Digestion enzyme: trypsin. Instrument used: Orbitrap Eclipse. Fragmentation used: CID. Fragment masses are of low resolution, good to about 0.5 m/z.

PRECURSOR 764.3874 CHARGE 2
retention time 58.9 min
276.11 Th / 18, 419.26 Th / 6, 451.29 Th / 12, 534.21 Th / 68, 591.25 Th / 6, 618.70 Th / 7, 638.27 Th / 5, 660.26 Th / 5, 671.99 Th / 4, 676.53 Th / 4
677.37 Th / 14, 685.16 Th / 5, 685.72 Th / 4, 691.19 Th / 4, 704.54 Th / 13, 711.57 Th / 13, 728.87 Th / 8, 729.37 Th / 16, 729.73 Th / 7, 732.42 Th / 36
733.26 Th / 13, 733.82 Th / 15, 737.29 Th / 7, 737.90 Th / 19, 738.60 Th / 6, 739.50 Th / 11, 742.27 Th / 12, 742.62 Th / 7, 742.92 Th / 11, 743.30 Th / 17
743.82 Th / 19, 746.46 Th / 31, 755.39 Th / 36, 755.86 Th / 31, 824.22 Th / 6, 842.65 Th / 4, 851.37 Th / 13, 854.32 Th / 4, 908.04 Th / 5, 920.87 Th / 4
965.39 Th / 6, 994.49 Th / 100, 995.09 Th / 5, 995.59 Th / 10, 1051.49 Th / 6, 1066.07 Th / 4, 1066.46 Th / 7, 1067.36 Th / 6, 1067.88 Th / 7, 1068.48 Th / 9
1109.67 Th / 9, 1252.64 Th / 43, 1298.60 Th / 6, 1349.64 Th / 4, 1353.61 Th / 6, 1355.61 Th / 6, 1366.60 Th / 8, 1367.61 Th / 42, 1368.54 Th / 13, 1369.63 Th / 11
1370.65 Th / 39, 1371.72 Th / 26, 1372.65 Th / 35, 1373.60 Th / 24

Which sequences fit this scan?
[TMTpro]-NDGLFGGTGETR
ID confidence: near certain

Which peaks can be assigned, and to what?
276.11: y2, 419.26: b1, 534.21: b2, 591.25: b3, 660.26: y7-NH3, 676.53: a4, 677.37: y7, 704.54: b4, 755.39: parent-H2O^2, 824.22: y8, 851.37: b5, 965.39: b7, 994.49: y10, 1066.46: b8, 1109.67: y11, 1252.64: b10, 1353.61: b11

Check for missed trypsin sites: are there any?
No site was missed.

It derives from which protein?
Membrane protein (KY5_3837, A0A291QBM4), residues 8 to 19.

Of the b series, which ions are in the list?
b1, b2, b3, b4, b5, b7, b8, b10 and b11.

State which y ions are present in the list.
y2, y7, y8, y10 and y11.